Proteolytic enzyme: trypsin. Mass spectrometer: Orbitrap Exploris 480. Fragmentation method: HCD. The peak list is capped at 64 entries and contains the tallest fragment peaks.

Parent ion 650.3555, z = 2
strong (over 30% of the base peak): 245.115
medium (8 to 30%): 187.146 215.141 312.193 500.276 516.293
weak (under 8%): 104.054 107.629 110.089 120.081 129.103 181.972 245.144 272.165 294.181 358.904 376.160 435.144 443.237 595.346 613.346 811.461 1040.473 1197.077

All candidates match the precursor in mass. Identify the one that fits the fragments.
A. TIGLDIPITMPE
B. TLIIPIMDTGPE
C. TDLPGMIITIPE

The answer is A. b and y ions matched: 6 for A, 2 for B and 1 for C.

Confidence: very likely, 90%
What each peak is: 245.115 [y2], 376.160 [y3], 215.141 [b2], 272.165 [b3], 500.276 [b5], 613.346 [b6], 595.346 [b6-H2O], 187.146 [a2], 294.181 [internal PIT-H2O], 312.193 [internal PIT], 443.237 [internal PITM], 104.054 [immonium M]